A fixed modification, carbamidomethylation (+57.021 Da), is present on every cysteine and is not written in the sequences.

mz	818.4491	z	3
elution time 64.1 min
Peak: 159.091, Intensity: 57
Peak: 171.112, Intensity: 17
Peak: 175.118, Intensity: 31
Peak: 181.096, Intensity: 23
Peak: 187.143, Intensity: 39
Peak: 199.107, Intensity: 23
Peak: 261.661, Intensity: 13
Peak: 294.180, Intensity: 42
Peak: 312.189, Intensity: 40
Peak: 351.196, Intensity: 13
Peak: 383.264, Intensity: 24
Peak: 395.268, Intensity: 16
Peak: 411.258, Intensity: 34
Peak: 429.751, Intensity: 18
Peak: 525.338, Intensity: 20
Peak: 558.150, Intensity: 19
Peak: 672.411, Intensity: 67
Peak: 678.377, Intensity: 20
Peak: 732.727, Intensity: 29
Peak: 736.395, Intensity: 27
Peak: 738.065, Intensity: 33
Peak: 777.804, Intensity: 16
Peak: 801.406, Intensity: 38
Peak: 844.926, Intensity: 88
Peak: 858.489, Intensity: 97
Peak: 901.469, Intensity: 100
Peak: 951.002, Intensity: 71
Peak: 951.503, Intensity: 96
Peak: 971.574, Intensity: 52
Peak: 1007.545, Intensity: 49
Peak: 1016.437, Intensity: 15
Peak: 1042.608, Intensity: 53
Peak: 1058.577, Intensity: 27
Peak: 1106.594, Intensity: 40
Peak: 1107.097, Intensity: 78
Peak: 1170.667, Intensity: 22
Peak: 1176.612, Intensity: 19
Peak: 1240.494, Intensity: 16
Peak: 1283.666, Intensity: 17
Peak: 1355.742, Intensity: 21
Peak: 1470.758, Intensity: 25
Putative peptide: AGLPTLVLSMDANQALWGAQIKR
Match confidence: very high
Also possible: none
PTMs: none; Theoretical neutral mass: 2452.3260 Da; Precursor mass error: -0.2 ppm; Share of listed intensity explained: 79%; Bonds covered: 13 of 22; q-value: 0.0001; Protein match: Glycosyl transferase (gtf1, A0QPG4); Residues: 336-358; Neutral mass: 2452.325 Da; Stretches of unproven order: A1-L3, P4-T5, M10-D11, A12-N13, G18-K22
Ions assigned: y1 175.118, y6 672.411, y7 858.489, y7²⁺ 429.751, y8 971.574, y9 1042.608, y10 1170.667, y12 1355.742, y12²⁺ 678.377, y14²⁺ 801.406, y15²⁺ 844.926, y16²⁺ 901.469, y17²⁺ 951.002, y18²⁺ 1007.545, y20²⁺ 1106.594, y20³⁺ 738.065, b13 1283.666, int. GL 171.112, int. PT-H2O 181.096, int. PT 199.107, int. LPT-H2O 294.180, int. LPT 312.189, int. PTLV 411.258, imm(W) 159.091, y17²⁺ isotope 951.503, y20²⁺ isotope 1107.097

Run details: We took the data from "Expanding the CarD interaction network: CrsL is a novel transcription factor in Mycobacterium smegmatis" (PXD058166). Species: Mycolicibacterium smegmatis. Anti-FLAG M2 resin immunoprecipitation from lysates, elution with 3x FLAG peptide, tryptic digestion; nanoLC on Acclaim PepMap100 50 cm column coupled to Orbitrap Fusion Lumos, label-free. Sample conditions: material: cells; genotype: ApeB-FLAG; treatment: anhydrotetracycline induction; dose: 10 ng/mL anhydrotetracycline; time: stationary phase (24 h); medium: Middlebrook 7H9 with 0.2% glycerol and 0.05% Tween 80; extract: anti-FLAG immunoprecipitation eluate. The digestion used trypsin. The fragmentation method was HCD, and the measurements were made on Orbitrap Fusion Lumos.